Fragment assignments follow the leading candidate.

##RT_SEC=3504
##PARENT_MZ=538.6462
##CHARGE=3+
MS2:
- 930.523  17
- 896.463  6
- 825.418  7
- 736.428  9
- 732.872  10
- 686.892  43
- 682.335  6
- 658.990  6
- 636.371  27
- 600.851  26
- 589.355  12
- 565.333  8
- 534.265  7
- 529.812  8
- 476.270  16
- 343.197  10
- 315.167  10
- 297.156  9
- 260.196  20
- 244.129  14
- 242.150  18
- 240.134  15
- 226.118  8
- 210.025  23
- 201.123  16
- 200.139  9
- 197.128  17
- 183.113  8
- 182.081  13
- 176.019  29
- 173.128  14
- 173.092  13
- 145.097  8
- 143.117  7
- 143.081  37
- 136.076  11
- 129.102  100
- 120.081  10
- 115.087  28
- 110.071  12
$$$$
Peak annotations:
| m/z | ion |
|---|---|
| 260.196 | y2 +KL |
| 476.270 | y4 +SE |
| 589.355 | y5 +L |
| 930.523 | y9 |
| 529.812 | y10(2+) +K |
| 565.333 | y11(2+) +A |
| 600.851 | y12(2+) +A |
| 636.371 | y13(2+) +A |
| 686.892 | y14(2+) +T |
| 736.428 | y15(2+) +V |
| 143.081 | b2 +AA |
| 242.150 | b3 +V |
| 343.197 | b4 +T |
| 115.087 | a2 |
| 145.097 | int. TA-28 |
| 173.092 | int. TA |
| 173.128 | int. VT-28 |
| 183.113 | int. VT-18 |
| 200.139 | int. AK |
| 201.123 | int. VT |
| 226.118 | int. TAA-18 |
| 244.129 | int. TAA |
| 315.167 | int. TAAA |
Top hit: AAVTAAAKGQGVLSEKL, 99%
Modified residues: none; Calculated mass: 1612.9148 Da; Precursor mass error: +1.2 ppm; From protein: Isoform 2 of Receptor expression-enhancing protein 2 (REEP2, Q9BRK0-2); Protein positions: 132-148; Species: Homo sapiens; Residues the ladder does not order: G9-V12, S14-E15, K16-L17

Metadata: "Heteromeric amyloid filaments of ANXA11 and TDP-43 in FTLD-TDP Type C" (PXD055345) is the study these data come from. This one is from Homo sapiens. The sample: material: prefrontal cortex, sarkosyl-insoluble filament extract; clinical group: FTLD-TDP type C; extract: sarkosyl-insoluble, chymotrypsin digest; fraction: 4. Proteolysis: chymotrypsin. Measured on Q Exactive Plus (HCD).